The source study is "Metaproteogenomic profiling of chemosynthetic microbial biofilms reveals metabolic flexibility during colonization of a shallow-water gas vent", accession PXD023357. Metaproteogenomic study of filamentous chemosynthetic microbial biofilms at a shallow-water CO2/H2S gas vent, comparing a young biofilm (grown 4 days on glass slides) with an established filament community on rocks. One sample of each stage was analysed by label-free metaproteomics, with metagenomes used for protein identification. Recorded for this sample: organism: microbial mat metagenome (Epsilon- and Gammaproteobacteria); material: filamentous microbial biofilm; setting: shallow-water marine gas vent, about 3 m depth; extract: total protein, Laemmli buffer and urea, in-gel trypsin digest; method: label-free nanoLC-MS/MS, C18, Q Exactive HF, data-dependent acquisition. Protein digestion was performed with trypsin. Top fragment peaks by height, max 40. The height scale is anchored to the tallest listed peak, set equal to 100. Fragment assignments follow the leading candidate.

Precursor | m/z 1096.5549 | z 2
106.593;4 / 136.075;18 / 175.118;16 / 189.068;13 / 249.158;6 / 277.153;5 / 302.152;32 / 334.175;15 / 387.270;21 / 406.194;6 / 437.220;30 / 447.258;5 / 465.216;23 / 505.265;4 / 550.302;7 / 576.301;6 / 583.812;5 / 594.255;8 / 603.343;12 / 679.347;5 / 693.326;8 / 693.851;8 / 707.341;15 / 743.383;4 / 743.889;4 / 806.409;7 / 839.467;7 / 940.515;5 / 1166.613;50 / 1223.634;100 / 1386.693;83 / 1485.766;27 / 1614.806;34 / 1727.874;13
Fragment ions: 175.118 -> y1, 387.270 -> y3, 603.343 -> y5, 839.467 -> y7, 940.515 -> y8, 1166.613 -> y10, 583.812 -> y10^2, 1223.634 -> y11, 1386.693 -> y12, 693.851 -> y12^2, 1485.766 -> y13, 743.383 -> y13^2, 1614.806 -> y14, 189.068 -> b2, 302.152 -> b3, 465.216 -> b4, 707.341 -> b6, 806.409 -> b7, 437.220 -> a4, 679.347 -> a6, 249.158 -> int(LY-CO), 277.153 -> int(LY), 334.175 -> int(GLY), 406.194 -> int(YIE), 447.258 -> int(GLYI), 505.265 -> int(YIEV), 136.075 -> Imm-Y, 743.889 -> y13^2 M+1
Sequence: MGLYIEVYGPETHVTDIVR
Reliability: confident
Chemical formula: C99H154N24O30S; Theoretical neutral mass: 2191.0983 Da; Mass error: -1.4 ppm; Backbone bonds with an ion: 13 of 18; Observed mass: 2191.095 Da